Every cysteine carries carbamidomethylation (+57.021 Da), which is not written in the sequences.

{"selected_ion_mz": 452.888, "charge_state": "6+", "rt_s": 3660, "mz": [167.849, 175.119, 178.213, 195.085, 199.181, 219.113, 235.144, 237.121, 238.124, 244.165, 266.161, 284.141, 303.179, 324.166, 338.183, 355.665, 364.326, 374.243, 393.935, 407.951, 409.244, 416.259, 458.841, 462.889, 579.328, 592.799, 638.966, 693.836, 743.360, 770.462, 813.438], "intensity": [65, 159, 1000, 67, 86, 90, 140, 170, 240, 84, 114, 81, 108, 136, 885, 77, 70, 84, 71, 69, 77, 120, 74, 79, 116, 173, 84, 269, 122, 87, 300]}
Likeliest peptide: VYMGHGGK(gg)PWVSDFSHPHYLAGR
P(correct): 0.90
Lower-ranked matches: none
Chemical formula: C124H174N36O32S
Calculated mass: 2711.2816 Da
Species: Homo sapiens
Observed mass: 2711.284 Da
Peaks accounted for: 175.12 -> y1 +R, 303.18 -> y3 +AG, 416.26 -> y4 +L, 579.33 -> y5 +Y, 813.44 -> y7 +PH, 592.80 -> y10(2+) +FSH, 693.84 -> y12(2+) +SD, 462.89 -> y12(3+), 743.36 -> y13(2+) +V, 235.14 -> a2

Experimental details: Source species: Homo sapiens. Experimental condition: strain: HEK293T; material: cells; genotype: mysterin wild type overexpression; extract: K-ε-GG ubiquitin remnant peptide enrichment. Proteins were subjected to digestion with trypsin. Fragmentation was carried out by HCD, with Orbitrap Fusion Lumos as the instrument.